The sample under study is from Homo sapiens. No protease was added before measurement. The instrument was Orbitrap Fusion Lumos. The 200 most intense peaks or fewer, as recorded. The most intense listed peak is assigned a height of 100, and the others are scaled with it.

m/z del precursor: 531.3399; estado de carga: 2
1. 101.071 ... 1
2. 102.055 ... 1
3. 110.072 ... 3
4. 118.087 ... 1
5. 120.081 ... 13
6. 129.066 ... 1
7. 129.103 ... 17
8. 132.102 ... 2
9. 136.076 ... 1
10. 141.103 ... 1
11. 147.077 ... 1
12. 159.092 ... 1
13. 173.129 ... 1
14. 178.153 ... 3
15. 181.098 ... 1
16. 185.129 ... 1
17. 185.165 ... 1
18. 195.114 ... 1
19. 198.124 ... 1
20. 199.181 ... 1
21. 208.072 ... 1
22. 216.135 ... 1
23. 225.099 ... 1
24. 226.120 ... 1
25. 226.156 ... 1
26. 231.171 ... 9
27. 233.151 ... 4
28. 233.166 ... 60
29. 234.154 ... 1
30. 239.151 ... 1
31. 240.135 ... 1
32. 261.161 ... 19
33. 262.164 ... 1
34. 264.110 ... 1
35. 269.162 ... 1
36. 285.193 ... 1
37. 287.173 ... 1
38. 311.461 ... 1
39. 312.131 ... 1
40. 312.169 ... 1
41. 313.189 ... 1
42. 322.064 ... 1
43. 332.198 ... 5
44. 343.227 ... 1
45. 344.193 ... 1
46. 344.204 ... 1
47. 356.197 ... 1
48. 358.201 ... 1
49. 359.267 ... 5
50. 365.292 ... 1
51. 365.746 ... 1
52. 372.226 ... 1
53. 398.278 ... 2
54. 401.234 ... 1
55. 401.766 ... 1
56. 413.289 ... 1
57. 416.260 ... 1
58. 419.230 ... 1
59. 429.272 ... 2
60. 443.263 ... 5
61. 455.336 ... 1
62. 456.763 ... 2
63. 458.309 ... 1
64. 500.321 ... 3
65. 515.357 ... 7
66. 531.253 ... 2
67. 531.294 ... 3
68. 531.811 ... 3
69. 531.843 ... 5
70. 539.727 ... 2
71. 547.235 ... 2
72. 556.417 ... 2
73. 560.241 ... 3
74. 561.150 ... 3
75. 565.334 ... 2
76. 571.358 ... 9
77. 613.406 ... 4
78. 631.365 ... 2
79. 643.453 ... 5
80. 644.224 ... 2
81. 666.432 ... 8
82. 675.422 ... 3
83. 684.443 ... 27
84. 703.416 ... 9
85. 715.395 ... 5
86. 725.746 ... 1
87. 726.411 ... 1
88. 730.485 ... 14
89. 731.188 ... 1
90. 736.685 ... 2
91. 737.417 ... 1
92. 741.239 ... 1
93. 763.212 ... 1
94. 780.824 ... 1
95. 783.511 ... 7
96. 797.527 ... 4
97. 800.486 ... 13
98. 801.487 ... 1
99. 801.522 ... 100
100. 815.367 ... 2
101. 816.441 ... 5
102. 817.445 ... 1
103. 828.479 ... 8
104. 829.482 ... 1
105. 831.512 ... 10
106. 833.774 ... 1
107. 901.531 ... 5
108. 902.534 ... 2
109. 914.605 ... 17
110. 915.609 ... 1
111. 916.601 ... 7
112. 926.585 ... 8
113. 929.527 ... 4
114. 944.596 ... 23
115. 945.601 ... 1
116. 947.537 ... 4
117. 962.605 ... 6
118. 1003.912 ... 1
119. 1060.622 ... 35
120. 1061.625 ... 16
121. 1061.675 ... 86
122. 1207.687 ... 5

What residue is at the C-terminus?
Valine (V).

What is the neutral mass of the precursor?
That works out to 1060.665 Da: (m/z − 1.00728) × 2.

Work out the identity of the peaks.
118.087 y1+ +V
231.171 y2+ +L
359.267 y3+ +K
515.357 y5+ +GV
643.453 y6+ +K
730.485 y7+ +S
365.746 y7++
801.522 y8+ +A
914.605 y9+ +I
261.161 b2+ +FI
332.198 b3+ +A
419.230 b4+ +S
703.416 b7+ +KGV
831.512 b8+ +K
416.260 b8++
944.596 b9+ +L
783.511 y8-H2O+
926.585 b9-H2O+
233.166 a2+
675.422 a7+
916.601 a9+
1061.675 parent+
185.129 int. IA
198.124 int. SK-H2O
216.135 int. SK
269.162 int. ASK-H2O
285.193 int. KGV
287.173 int. ASK
344.193 int. ASKG
372.226 int. SKGV
398.278 int. GVKL
413.289 int. KGVK
120.081 immonium F
262.164 b2+ 13C
915.609 y9+ 13C
945.601 b9+ 13C

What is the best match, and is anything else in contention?
FIASKGVKLV
Conf.: almost certain
Also possible: none close

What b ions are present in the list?
b2, b3, b4, b7, b8 and b9.

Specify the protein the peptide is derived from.
Alpha-actinin-1 (ACTN1, P12814), residues 99 to 108 (not unique: other genes encoding it, 2).

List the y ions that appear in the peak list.
y1, y2, y3, y5, y6, y7, y8 and y9.